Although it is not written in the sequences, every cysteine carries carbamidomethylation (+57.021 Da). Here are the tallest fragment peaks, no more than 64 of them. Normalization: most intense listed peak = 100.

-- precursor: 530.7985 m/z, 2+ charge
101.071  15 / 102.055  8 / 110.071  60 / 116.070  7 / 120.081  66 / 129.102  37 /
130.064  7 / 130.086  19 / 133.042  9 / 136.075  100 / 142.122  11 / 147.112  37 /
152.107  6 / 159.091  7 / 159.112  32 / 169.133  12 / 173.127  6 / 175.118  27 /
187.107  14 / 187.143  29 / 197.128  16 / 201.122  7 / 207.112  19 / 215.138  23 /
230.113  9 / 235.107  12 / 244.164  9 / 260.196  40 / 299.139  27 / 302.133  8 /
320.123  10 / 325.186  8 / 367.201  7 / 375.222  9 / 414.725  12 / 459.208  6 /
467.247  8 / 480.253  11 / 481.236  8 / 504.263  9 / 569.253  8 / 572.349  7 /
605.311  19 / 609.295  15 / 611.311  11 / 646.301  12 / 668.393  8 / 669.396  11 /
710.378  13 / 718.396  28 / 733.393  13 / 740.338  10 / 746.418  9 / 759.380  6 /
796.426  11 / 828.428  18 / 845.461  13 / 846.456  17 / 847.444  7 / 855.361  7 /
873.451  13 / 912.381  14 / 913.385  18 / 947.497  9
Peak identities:
147.112 → y1 +K
260.196 → y2 +L
375.222 → y3 +D
504.263 → y4 +E
605.311 → y5 +T
718.396 → y6 +L
846.456 → y7 +Q
947.497 → y8 +T
215.138 → b2 +LT
129.102 → y1-H2O
130.086 → y1-NH3
414.725 → y7-H2O²⁺
197.128 → b2-H2O
325.186 → b3-H2O
187.143 → a2
459.208 → int LTED
101.071 → immonium Q
102.055 → immonium E
Candidate peptides:
1. LTQLTEDLK [confident]
Modified residues: none | Molecular formula: C46H81N11O17 | Precursor mass error: +1.2 ppm | Cleavages seen: 8 of 8 | Protein: Protein phosphatase 1 regulatory subunit 12B (LOC116303719, A0A6P8IQ19) | Position in protein: 909-917 | Observed mass: 1059.582 Da | Residues the ladder does not order: none

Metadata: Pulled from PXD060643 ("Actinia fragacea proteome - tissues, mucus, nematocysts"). The sample originates from Actinia fragacea. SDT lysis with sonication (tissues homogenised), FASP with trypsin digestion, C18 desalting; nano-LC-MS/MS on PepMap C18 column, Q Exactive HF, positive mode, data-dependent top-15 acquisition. Experimental condition: extract: SDT buffer protein extract, trypsin digest. Protease for the digest: trypsin. Measured on Q Exactive HF.